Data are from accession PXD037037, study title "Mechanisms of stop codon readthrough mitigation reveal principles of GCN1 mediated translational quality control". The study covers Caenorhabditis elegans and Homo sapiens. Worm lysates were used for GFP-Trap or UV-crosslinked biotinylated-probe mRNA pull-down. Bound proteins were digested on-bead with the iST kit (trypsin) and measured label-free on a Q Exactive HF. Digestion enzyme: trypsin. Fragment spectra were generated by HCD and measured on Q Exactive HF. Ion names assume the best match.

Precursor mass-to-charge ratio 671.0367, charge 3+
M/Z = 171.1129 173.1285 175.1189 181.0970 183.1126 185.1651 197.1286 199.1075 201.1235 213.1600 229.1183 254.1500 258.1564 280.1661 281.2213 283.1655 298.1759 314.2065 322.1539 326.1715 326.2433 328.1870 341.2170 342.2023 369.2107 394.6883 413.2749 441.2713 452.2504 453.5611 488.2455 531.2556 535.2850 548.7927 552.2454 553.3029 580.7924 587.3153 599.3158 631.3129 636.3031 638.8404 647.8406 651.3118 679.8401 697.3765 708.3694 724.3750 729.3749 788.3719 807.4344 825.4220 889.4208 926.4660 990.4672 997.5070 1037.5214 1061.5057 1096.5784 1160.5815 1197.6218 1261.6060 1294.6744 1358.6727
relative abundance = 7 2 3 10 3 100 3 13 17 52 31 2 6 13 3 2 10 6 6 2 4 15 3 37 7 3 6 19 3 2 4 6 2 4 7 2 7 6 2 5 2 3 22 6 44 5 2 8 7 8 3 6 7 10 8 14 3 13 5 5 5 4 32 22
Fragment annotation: 171.1129 VA internal, 173.1285 TV-CO internal, 175.1189 y1, 181.0970 PT-H2O internal, 183.1126 TV-H2O internal, 185.1651 a2, 197.1286 VP internal, 199.1075 PT internal, 201.1235 TV internal, 213.1600 b2, 229.1183 LD internal, 258.1564 y2-CH4SO, 280.1661 VPT-H2O internal, 298.1759 VPT internal, 322.1539 y2, 326.2433 b3, 328.1870 VLD internal, 342.2023 LDI internal, 369.2107 PTVA internal, 394.6883 y6++, 413.2749 a4, 441.2713 b4, 488.2455 y4-CH4SO, 531.2556 y9++, 548.7927 y10-CH4SO++, 552.2454 y4, 580.7924 y10++, 587.3153 y5-CH4SO, 599.3158 y11-CH4SO++, 631.3129 y11++, 647.8406 y12-CH4SO++, 651.3118 y5, 679.8401 y12++, 697.3765 y13-CH4SO++, 724.3750 y6-CH4SO, 729.3749 y13++, 788.3719 y6, 825.4220 y7-CH4SO, 889.4208 y7, 926.4660 y8-CH4SO, 990.4672 y8, 997.5070 y9-CH4SO, 1061.5057 y9, 1096.5784 y10-CH4SO, 1160.5815 y10, 1197.6218 y11-CH4SO, 1294.6744 y12-CH4SO, 1358.6727 y12
Rank 1: LVLDIVPTVATTHVTEM[Oxidation]R
Certainty: almost certain, 99%
Alternatives: nothing close
Mods: oxidation on M17
Elemental formula: C88H151N23O28S
Calculated mass: 2010.0820 Da
Precursor mass error: +3.1 ppm
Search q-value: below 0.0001